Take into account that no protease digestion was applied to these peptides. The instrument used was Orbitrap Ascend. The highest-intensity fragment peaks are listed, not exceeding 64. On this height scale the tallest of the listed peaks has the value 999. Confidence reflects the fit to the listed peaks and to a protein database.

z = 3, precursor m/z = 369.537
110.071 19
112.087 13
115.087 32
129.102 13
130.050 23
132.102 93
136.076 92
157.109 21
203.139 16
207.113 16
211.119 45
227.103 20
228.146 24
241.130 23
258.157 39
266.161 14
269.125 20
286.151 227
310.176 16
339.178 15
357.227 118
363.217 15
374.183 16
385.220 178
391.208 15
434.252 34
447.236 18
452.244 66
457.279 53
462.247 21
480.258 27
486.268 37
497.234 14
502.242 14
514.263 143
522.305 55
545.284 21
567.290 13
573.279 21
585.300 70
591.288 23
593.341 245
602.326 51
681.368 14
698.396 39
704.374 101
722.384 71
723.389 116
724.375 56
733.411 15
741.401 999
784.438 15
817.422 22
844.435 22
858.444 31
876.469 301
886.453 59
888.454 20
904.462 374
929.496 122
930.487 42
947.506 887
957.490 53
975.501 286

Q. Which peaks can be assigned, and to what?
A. 741.401 -> b(6) | 947.506 -> a(8) | 904.462 -> b(7) | 876.469 -> a(7) | 975.501 -> b(8) | 593.341 -> y(5) | 286.151 -> b(2) | 385.220 -> b(3) | 514.263 -> b(4) | 357.227 -> a(3) | 723.389 -> b(6)-H2O | 704.374 -> y(6)-H2O | 132.102 -> y(1) | 136.076 -> imm. Y | 722.384 -> y(6) | 585.300 -> b(5) | 886.453 -> b(7)-H2O | 724.375 -> b(6)-NH3 | 522.305 -> y(4) | 957.490 -> b(8)-H2O | 258.157 -> a(2) | 486.268 -> a(4) | 228.146 -> internal AR | 462.247 -> internal ARYA | 269.125 -> b(2)-NH3 | 203.139 -> y(2) | 391.208 -> internal ARY | 497.234 -> b(4)-NH3 | 567.290 -> b(5)-H2O | 112.087 -> imm. R-NH3

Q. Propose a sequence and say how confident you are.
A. REVEARYAL
Confidence: 99%
Close rivals: nothing close

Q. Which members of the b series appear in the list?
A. b2, b3, b4, b5, b6, b7 and b8.

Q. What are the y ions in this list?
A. y1, y2, y4, y5 and y6.

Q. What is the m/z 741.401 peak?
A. The peak at m/z 741.401 comes from b(6), that is, the first 6 residues (REVEAR), charge 1+.

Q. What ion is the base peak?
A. m/z 741.401 is identified as b(6), representing the first 6 residues (REVEAR), charge 1+.